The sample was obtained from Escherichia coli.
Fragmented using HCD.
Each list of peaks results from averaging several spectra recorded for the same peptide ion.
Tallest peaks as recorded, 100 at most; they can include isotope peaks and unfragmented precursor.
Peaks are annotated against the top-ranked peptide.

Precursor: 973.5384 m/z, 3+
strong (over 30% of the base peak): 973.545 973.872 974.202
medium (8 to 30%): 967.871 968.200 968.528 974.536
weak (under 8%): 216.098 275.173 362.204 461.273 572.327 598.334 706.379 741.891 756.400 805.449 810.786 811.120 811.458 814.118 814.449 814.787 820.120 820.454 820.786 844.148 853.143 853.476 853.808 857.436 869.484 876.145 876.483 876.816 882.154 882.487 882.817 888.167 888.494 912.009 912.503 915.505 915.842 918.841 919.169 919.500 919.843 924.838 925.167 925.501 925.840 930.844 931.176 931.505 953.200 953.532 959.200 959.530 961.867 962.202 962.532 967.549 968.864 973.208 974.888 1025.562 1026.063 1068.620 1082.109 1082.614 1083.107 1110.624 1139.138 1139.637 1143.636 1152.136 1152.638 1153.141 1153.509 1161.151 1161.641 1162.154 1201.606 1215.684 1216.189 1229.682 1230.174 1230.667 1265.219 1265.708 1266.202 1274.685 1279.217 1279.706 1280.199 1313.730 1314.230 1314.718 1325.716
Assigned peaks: 275.17 -> y2, 362.20 -> y3, 461.27 -> y4, 598.33 -> y5, 756.40 -> y7, 869.48 -> y8, 1143.64 -> b10, 572.33 -> b10(2+), 1274.69 -> b11, 706.38 -> b12(2+), 741.89 -> b13(2+), 912.01 -> b16(2+), 1025.56 -> b18(2+), 1082.11 -> b19(2+), 1110.62 -> b20(2+), 1161.15 -> b21(2+), 1229.68 -> b22(2+), 1279.22 -> b23(2+), 1152.14 -> b21-H2O(2+), 1313.73 -> b24-H2O(2+), 967.55 -> precursor-H2O(3+), 967.87 -> precursor-NH3(3+), 973.55 -> precursor(3+), 216.10 -> int(SQ), 912.50 -> b16(2+)+i, 968.20 -> precursor-NH3(3+)+i, 968.53 -> precursor-NH3(3+)+2i, 968.86 -> precursor-NH3(3+)+3i, 973.87 -> precursor(3+)+i, 974.20 -> precursor(3+)+2i, 974.54 -> precursor(3+)+3i, 1026.06 -> b18(2+)+i, 1082.61 -> b19(2+)+i, 1083.11 -> b19(2+)+2i, 1152.64 -> b21-H2O(2+)+i, 1153.14 -> b21-H2O(2+)+2i, 1161.64 -> b21(2+)+i, 1162.15 -> b21(2+)+2i, 1230.17 -> b22(2+)+i, 1230.67 -> b22(2+)+2i, 1279.71 -> b23(2+)+i, 1280.20 -> b23(2+)+2i, 1314.23 -> b24-H2O(2+)+i, 1314.72 -> b24-H2O(2+)+2i
Putative peptide: IRLNHSATHLMHAALRQVLGTHVSQK
Certainty: 99%
Modified residues: none | Molecular formula: C126H212N44O34S | Calculated mass: 2917.5933 Da | Intensity explained: 79% | Bond coverage: 12 of 25 | Order taken from the database: I1-L10, A14-R16, Q17-V18, Q25-K26